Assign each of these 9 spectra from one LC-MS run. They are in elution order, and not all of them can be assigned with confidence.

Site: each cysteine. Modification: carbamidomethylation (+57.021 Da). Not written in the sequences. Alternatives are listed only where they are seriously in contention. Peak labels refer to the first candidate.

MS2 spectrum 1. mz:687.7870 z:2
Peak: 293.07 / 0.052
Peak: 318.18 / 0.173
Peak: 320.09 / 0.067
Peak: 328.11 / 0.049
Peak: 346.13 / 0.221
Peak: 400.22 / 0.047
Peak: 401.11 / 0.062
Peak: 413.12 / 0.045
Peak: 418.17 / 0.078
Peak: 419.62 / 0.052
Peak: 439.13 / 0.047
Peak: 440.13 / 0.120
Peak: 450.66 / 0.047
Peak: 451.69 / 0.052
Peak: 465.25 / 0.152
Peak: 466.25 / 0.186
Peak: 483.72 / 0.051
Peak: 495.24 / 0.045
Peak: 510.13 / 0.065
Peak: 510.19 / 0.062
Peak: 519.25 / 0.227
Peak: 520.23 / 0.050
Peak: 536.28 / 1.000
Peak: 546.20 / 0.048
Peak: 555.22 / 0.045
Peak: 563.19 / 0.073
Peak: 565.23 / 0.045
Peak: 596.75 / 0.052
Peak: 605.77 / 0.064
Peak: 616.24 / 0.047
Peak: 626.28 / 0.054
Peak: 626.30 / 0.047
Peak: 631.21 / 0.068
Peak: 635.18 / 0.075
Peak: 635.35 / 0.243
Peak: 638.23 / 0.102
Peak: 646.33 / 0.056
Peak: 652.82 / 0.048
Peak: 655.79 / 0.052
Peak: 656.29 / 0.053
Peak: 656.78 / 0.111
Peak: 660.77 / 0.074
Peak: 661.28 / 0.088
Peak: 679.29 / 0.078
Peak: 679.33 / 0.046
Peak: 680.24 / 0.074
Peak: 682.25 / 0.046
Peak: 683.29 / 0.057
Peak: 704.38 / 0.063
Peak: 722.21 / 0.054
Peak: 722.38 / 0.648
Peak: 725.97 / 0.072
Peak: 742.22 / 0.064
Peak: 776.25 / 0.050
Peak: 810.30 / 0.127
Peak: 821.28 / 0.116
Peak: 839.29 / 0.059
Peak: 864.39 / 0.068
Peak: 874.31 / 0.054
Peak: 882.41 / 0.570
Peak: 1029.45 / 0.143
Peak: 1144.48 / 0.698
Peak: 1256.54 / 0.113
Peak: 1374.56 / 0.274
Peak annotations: 318.18 (y3+), 328.11 (b3-H2O+), 346.13 (b3+), 418.17 (internal CSVA), 465.25 (y4+), 510.13 (internal DM[Oxidation]CS), 519.25 (y5-NH3+), 536.28 (y5+), 635.18 (b5-H2O+), 635.35 (y6+), 655.79 (precursor-CH4SO++), 656.29 (precursor-CH4SO++ M+1), 704.38 (y7-H2O+), 722.21 (b6-H2O+), 722.38 (y7+), 821.28 (b7-H2O+), 839.29 (b7+), 864.39 (y8-H2O+), 882.41 (y8+), 1029.45 (y9+), 1144.48 (y10+), 1374.56 (precursor+)
Match: TEDM[Oxidation]CSVAFNGK
ID confidence: 99%
Also possible: none
PTMs: oxidation on M4

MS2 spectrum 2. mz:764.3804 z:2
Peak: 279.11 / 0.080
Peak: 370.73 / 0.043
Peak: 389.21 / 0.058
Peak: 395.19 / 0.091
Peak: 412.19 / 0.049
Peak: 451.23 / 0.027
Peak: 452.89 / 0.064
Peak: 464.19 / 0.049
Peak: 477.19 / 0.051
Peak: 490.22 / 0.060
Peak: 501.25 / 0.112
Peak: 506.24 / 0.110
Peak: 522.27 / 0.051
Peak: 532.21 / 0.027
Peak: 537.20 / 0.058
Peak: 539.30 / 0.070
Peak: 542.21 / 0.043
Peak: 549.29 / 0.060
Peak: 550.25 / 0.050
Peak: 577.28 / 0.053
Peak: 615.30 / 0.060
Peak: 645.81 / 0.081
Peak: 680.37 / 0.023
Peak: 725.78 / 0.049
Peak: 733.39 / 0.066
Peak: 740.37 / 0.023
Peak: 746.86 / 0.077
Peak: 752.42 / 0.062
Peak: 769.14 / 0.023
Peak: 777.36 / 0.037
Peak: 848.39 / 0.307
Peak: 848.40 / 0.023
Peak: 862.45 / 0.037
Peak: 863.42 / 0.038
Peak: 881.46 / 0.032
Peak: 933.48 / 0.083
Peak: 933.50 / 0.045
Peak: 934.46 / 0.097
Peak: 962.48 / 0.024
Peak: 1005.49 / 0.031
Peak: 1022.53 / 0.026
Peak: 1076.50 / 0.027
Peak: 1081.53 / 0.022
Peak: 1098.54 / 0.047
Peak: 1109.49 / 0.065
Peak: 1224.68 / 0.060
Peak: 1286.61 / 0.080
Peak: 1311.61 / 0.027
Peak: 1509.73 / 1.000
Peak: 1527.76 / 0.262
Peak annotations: 451.23 (internal HLAE), 506.24 (y4+), 550.25 (b5-NH3+), 577.28 (y5+), 680.37 (b6+), 733.39 (b7-H2O+), 777.36 (y7+), 848.39 (y8+), 862.45 (b8-H2O+), 863.42 (b8-NH3+), 933.48 (b9-H2O+), 934.46 (b9-NH3+), 1005.49 (b10-NH3+), 1022.53 (b10+), 1081.53 (y10-NH3+), 1098.54 (y10+), 1286.61 (y12+), 1527.76 (precursor+)
Match: QLSTHLAEAAQCAK
ID confidence: 90%
Also possible: none
PTMs: only the fixed ones

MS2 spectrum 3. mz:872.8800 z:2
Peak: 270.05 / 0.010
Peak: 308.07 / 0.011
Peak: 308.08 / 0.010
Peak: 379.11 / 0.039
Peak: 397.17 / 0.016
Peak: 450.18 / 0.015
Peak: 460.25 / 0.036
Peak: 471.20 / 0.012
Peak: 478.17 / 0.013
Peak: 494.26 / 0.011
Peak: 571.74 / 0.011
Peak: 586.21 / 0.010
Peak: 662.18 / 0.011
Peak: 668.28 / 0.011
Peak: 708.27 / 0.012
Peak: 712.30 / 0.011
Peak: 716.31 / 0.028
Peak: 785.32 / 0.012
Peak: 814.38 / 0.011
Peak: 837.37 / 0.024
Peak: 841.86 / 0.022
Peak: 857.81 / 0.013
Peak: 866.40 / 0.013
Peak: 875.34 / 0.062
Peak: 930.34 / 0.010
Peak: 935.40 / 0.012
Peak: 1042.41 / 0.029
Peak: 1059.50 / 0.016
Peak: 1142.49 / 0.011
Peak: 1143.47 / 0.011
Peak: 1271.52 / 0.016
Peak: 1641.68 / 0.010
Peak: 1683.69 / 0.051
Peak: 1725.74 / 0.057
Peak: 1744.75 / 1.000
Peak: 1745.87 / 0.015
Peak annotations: 460.25 (y4+), 1059.50 (y10+), 1744.75 (precursor+)
Match: HAESCTGQDLADLGDR
ID confidence: 60%
Also possible: none

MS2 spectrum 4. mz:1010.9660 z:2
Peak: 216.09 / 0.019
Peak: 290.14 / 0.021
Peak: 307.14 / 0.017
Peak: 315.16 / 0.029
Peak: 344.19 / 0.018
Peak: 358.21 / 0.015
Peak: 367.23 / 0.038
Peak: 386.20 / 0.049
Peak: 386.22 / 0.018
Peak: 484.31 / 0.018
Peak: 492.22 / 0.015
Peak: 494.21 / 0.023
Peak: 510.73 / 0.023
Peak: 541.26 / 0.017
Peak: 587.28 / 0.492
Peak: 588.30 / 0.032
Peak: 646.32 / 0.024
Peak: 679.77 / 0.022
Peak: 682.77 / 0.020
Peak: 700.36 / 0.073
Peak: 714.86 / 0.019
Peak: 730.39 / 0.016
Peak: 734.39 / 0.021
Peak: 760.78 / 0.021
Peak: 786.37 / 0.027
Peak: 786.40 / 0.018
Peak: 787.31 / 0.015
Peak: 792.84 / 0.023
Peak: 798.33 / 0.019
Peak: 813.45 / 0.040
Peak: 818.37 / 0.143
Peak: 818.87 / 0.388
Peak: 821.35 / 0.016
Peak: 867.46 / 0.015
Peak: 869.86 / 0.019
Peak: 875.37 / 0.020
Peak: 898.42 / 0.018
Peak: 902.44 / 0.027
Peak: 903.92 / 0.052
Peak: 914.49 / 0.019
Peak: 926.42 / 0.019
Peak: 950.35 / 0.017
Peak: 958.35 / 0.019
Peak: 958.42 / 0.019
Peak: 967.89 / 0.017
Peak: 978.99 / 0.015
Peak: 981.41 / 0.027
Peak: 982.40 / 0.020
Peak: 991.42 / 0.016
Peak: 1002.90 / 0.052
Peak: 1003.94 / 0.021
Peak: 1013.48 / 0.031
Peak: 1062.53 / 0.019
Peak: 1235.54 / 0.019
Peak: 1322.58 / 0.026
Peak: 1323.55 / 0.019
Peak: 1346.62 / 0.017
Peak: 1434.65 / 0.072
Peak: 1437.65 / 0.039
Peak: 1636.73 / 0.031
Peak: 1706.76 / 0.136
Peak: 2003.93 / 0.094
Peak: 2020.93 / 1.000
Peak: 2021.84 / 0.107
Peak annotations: 315.16 (b3+), 358.21 (a4+), 386.20 (b4+), 587.28 (y5+), 700.36 (y6+), 813.45 (y7+), 818.37 (y14++), 914.49 (y8+), 1346.62 (y12-CH4SO+), 1434.65 (b13+), 1706.76 (y15+), 2020.93 (precursor+)
Match: SQVAPQDM[Oxidation]SM[Oxidation]TLLPGEER
ID confidence: 90%
Also possible: none
PTMs: oxidation on M8 and oxidation on M10

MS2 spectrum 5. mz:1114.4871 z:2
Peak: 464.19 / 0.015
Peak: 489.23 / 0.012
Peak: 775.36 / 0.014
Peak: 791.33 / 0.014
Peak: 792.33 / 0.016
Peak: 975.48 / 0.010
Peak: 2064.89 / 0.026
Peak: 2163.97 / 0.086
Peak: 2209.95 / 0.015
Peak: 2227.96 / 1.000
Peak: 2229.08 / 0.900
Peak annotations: 464.19 (y3+), 489.23 (b4+), 775.36 (b7+), 791.33 (y6+), 975.48 (b9+), 2064.89 (y17+), 2227.96 (precursor+)
Match: YPLDSQATVEM[Oxidation]WPTECER
ID confidence: 90%
Also possible: none
PTMs: oxidation on M11
From protein: Complement C5 (c5, A0A8C7QHH6)
Position in protein: 1652-1669

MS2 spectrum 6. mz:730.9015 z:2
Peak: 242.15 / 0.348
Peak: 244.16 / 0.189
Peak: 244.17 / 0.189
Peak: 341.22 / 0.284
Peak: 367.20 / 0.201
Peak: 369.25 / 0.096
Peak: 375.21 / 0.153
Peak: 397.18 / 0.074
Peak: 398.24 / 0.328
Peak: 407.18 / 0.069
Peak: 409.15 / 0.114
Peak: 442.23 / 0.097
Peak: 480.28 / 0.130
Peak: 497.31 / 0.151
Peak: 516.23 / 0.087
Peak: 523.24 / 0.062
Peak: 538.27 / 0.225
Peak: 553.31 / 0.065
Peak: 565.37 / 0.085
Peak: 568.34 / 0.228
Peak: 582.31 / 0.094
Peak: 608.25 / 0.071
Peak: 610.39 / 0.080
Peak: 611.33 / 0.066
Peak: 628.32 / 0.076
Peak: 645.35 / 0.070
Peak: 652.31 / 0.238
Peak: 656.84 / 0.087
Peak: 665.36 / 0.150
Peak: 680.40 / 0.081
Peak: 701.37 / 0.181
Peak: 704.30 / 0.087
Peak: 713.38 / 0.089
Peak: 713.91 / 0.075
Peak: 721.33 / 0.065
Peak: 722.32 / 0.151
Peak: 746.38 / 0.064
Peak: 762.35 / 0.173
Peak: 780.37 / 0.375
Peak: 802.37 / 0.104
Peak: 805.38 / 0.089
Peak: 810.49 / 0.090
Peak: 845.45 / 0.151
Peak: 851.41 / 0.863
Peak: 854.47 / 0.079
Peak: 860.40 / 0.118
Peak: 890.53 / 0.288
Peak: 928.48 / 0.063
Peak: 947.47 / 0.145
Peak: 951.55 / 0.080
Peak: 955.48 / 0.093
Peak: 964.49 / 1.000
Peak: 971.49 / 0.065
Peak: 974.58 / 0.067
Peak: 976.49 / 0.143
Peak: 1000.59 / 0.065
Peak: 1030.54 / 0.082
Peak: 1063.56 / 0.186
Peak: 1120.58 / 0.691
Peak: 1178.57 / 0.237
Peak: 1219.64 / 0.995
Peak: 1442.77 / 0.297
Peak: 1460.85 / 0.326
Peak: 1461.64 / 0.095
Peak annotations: 242.15 (b2+), 244.17 (y2+), 341.22 (b3+), 369.25 (internal VGVL), 375.21 (y3+), 398.24 (b4+), 409.15 (internal NYM), 480.28 (b5-NH3+), 497.31 (b5+), 538.27 (y4+), 610.39 (b6+), 652.31 (y5+), 780.37 (y6+), 851.41 (y7+), 947.47 (y8-NH3+), 964.49 (y8+), 1063.56 (y9+), 1120.58 (y10+), 1219.64 (y11+)
Match: IQVGVLAQNYMPK
ID confidence: 99%
Also possible: none
PTMs: none

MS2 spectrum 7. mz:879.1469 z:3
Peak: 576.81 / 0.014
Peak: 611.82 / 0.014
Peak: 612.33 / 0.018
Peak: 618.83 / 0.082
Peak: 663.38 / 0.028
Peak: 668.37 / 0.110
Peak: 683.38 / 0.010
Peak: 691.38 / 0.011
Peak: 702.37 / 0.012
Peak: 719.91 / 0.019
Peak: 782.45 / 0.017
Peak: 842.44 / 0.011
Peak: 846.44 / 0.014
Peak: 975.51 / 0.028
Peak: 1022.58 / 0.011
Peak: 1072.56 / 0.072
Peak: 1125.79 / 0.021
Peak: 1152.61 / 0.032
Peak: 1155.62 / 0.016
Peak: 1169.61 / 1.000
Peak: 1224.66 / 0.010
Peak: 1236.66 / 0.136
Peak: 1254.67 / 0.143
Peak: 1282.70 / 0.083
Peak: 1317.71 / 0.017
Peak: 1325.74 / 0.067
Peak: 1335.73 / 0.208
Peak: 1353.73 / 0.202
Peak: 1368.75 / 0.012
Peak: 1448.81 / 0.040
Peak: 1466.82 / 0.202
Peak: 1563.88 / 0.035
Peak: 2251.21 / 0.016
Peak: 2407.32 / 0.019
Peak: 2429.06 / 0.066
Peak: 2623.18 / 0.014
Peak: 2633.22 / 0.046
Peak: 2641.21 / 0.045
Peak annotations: 576.81 (y11-NH3++), 618.83 (b12-H2O++), 668.37 (b13-H2O++), 691.38 (y13++), 702.37 (y6+), 782.45 (b15++), 842.44 (b8+), 975.51 (y9+), 1072.56 (y10+), 1152.61 (b22++), 1169.61 (y11+), 1236.66 (b12-H2O+), 1254.67 (b12+), 1282.70 (y12+), 1325.74 (a13+), 1335.73 (b13-H2O+), 1353.73 (b13+), 1448.81 (b14-H2O+), 1466.82 (b14+), 1563.88 (b15+), 2251.21 (y21+), 2407.32 (y23+)
Match: LDVGSDVRPTLTVLPPSSVELQQGK
ID confidence: 90%
Also possible: none
PTMs: none

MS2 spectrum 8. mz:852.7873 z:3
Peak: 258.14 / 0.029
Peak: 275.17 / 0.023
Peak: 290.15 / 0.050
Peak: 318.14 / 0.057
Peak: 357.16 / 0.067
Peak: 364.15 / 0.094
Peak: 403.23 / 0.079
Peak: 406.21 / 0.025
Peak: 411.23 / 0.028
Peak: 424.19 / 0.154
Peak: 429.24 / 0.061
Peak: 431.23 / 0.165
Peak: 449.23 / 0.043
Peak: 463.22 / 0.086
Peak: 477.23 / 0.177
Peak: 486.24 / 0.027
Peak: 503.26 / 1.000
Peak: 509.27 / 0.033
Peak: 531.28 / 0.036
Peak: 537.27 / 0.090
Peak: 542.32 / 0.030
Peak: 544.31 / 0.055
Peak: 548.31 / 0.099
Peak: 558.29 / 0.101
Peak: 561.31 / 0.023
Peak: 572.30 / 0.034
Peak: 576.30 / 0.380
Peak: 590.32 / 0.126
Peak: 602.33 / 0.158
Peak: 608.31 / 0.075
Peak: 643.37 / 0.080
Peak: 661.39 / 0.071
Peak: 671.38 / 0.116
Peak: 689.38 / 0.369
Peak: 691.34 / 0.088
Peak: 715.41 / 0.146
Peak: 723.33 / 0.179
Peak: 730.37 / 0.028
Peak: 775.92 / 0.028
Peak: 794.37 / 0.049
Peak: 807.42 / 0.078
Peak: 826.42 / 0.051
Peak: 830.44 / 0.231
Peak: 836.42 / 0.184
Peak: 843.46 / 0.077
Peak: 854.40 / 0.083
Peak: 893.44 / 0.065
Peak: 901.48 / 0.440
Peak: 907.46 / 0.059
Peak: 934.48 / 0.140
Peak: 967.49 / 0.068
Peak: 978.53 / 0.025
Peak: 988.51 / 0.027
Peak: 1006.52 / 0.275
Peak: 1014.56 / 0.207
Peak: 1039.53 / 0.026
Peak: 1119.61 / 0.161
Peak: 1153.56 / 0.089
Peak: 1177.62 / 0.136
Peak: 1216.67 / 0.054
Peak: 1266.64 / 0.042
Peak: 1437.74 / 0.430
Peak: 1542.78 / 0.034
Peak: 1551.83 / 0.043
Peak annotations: 258.14 (y2-NH3+), 275.17 (y2+), 318.14 (internal PGY), 357.16 (internal PMQ), 364.15 (internal SEF), 406.21 (y3+), 411.23 (b4-H2O+), 424.19 (internal PYY), 429.24 (b4+), 431.23 (internal IPGY), 463.22 (internal VSEF), 477.23 (internal SEFI), 486.24 (y4-NH3+), 503.26 (y4+), 537.27 (internal YIPY), 548.31 (a5+), 558.29 (b5-H2O+), 576.30 (b5+), 602.33 (y5+), 608.31 (internal PYYLA), 661.39 (a6+), 671.38 (b6-H2O+), 689.38 (b6+), 691.34 (internal PGYIPY), 715.41 (y6+), 723.33 (internal PYYLAD), 775.92 (y13++), 830.44 (y7+), 843.46 (b8+), 901.48 (y8+), 934.48 (y16++), 978.53 (a9+), 988.51 (b9-H2O+), 1006.52 (b9+), 1014.56 (y9+), 1119.61 (b10+), 1177.62 (y10+), 1216.67 (b11+), 1437.74 (y12+), 1542.78 (b13+)
Match: IVSEFIPGYIPYYLADLVPMQK
ID confidence: 99%
Also possible: none
PTMs: none

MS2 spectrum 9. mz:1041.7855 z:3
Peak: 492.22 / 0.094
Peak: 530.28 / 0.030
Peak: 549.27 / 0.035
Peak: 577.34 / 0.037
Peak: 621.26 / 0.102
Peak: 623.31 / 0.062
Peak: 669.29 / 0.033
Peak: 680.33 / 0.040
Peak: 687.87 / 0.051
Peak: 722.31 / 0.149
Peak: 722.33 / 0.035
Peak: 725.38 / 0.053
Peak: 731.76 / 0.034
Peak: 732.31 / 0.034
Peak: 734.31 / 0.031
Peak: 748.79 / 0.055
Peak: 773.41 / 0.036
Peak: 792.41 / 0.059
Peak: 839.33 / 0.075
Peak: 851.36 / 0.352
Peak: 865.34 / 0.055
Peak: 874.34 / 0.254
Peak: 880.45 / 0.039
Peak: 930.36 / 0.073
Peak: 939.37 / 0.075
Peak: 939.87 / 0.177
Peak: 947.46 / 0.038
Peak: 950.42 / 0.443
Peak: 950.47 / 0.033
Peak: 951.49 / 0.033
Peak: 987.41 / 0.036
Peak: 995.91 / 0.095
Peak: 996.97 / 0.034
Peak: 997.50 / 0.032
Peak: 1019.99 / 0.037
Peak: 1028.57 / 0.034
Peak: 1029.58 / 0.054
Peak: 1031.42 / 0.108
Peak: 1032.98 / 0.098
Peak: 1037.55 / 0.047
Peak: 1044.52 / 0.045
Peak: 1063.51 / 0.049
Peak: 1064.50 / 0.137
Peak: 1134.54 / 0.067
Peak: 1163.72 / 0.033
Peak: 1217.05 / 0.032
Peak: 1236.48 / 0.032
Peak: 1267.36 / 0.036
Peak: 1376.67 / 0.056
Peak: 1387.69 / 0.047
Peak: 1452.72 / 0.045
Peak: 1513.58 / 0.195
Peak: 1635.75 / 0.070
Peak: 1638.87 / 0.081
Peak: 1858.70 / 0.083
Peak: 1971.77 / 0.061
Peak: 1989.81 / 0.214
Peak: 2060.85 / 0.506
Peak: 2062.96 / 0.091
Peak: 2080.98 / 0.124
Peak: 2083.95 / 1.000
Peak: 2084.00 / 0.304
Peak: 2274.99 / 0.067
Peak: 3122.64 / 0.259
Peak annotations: 492.22 (y4+), 621.26 (y5+), 669.29 (b6+), 680.33 (y12-NH3++), 722.31 (y6+), 851.36 (y7+), 950.42 (y8+), 1063.51 (y9+), 1134.54 (y10+), 1236.48 (b11+), 1376.67 (y12+), 1513.58 (b13+), 1858.70 (b16-H2O+), 1989.81 (b17+), 2060.85 (b18+)
Match: ITSGYM[Oxidation]MM[Oxidation]TGMNYYAELAIVETECNAK
ID confidence: 30%
Also possible: ITSGYM[Oxidation]M[Oxidation]MTGMNYYAELAIVETECNAK (prob. 25%); ITSGYM[Oxidation]MMTGM[Oxidation]NYYAELAIVETECNAK (prob. 25%)
From protein: Cystatin fetuin-A-type domain-containing protein (A0A8L0DVF1)
Position in protein: 187-213

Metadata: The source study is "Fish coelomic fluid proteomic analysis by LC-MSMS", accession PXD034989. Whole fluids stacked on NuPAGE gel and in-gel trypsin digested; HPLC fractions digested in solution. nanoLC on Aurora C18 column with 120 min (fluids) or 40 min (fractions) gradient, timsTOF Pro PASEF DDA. The sample was digested using trypsin. Measured on timsTOF Pro.